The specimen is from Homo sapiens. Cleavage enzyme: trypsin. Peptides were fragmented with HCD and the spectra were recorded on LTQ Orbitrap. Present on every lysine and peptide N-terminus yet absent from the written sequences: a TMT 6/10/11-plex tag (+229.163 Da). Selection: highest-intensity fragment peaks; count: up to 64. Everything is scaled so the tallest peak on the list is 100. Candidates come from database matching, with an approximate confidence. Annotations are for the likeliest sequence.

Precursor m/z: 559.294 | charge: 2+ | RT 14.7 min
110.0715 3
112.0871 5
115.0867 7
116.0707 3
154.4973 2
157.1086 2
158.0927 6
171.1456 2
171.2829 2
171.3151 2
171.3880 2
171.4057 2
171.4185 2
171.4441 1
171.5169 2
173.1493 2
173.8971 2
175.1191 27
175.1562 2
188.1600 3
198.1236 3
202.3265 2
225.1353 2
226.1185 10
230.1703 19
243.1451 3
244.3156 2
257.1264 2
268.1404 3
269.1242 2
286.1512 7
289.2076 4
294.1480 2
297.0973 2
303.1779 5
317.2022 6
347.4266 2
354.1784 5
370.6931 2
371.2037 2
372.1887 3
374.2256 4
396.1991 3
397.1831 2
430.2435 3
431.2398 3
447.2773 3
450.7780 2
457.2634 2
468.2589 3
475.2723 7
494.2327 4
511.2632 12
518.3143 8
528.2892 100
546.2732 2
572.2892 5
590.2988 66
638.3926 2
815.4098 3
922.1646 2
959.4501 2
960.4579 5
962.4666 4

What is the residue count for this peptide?
8 amino acid residues.

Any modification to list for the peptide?
None.

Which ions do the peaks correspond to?
175.1191 [y1]; 303.1779 [y2]; 431.2398 [y3]; 528.2892 [y4]; 317.2022 [b1]; 374.2256 [b2]; 475.2723 [b3]; 590.2988 [b4]; 815.4098 [b6]; 157.1086 [y1-H2O]; 158.0927 [y1-NH3]; 286.1512 [y2-NH3]; 511.2632 [y4-NH3]; 457.2634 [b3-H2O]; 572.2892 [b4-H2O]; 289.2076 [a1]; 447.2773 [a3]; 198.1236 [internal PQ-CO]; 226.1185 [internal PQ]; 257.1264 [internal QQ]; 354.1784 [internal PQQ]; 112.0871 [imm(R-NH3)]; 230.1703 [cleaved tag]

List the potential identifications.
SGTDPQQR
Posterior probability: 0.99